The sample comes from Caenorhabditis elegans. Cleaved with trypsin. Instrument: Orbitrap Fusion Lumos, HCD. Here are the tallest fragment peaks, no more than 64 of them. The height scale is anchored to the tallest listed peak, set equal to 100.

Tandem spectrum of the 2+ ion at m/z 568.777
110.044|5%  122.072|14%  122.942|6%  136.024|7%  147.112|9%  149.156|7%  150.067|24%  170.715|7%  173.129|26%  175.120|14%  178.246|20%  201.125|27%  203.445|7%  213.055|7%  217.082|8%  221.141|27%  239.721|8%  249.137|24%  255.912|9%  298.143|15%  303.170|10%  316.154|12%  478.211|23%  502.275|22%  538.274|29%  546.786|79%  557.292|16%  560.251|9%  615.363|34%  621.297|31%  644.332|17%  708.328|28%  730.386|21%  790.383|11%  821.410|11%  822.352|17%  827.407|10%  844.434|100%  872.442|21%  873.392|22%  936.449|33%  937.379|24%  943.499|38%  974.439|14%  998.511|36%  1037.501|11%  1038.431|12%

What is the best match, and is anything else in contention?
  VTDISPETM[Oxidation]K (99%)

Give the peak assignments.
147.112 y1, 173.129 a2, 201.125 b2, 298.143 b3-18, 316.154 b3, 621.297 y5, 644.332 y6-64, 708.328 y6, 821.410 y7, 872.442 y8-64, 936.449 y8, 1037.501 y9

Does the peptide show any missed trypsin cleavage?
No site was missed.

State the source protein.
Insulin-degrading enzyme (CELE_F44E7.4, O16249), residues 525 to 534.

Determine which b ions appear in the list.
b2 and b3.

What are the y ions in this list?
y1, y5, y6, y7, y8 and y9.